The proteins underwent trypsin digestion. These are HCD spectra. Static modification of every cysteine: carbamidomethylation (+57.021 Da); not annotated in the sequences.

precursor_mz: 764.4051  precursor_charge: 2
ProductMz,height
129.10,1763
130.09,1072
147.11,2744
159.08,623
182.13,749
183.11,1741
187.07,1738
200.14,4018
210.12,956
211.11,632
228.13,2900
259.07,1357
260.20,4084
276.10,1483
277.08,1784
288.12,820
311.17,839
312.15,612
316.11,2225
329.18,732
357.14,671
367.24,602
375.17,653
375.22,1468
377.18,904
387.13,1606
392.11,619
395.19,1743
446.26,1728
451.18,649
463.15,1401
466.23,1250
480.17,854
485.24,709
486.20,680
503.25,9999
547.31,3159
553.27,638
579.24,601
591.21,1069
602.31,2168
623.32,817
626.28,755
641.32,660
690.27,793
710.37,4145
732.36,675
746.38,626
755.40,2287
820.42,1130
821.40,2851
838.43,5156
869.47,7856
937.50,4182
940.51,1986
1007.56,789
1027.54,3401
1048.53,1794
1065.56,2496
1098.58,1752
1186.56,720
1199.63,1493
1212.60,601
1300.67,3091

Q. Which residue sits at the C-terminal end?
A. It is lysine (K).

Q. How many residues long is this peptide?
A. Residues: 16.

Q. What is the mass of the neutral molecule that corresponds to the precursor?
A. It is 1526.796 Da, since (m/z − 1.00728) × 2 gives that value.

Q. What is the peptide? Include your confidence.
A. QVTTASAPAVVPSGDK, secure, 99%

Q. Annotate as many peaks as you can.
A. y1-H2O at 129.10, y1-NH3 at 130.09, y1 at 147.11, AS internal at 159.08, a2 at 200.14, b2-H2O at 210.12, b2-NH3 at 211.11, b2 at 228.13, b3-H2O at 311.17, b3-NH3 at 312.15, b3 at 329.18, PSGD internal at 357.14, PAVV internal at 367.24, y5-H2O at 485.24, y5 at 503.25, y6 at 602.31, b7-H2O at 641.32, parent-H2O^2 at 755.40, y9 at 869.47, y10 at 940.51, b11-H2O at 1007.56, y11 at 1027.54, y12 at 1098.58, y13 at 1199.63, y14 at 1300.67

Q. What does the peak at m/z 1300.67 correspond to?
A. It is y14 at m/z 1300.67: the last 14 residues (TTASAPAVVPSGDK), charge 1+.